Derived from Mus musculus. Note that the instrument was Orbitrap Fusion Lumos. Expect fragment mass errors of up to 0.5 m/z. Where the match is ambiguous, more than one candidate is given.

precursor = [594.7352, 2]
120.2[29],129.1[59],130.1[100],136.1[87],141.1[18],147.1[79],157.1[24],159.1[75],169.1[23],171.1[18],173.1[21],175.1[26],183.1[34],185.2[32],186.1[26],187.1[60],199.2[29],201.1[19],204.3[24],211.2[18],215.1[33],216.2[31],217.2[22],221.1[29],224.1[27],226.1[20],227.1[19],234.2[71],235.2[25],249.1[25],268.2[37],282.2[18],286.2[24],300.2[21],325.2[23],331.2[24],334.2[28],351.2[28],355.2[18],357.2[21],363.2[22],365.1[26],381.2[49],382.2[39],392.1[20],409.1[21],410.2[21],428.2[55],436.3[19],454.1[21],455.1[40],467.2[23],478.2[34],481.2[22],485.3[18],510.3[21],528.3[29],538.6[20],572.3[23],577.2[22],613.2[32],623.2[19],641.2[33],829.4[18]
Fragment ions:
y_1+ +K 147.1
y_2+ +S 234.2
y_3+ +M(+15.99) 381.2
y_4+ +P 478.2
y_1-H2O+ 129.1
y_3-H2O+ 363.2
b_5-H3PO4+ 485.3
b_6-H3PO4+ 613.2
Candidate peptides:
1) EDS(+79.97)GNKPM(+15.99)SK	99%
PTMs: phosphorylation on S3 and oxidation on M8 | Calculated mass: 1187.4530 Da | Explained intensity: 18% | Cleavages seen: 4 of 9 | From protein: Survival of motor neuron-related-splicing factor 30 (Smndc1, Q8BGT7) | Organism: Mus musculus | Residues whose order the peaks leave open: E1-K6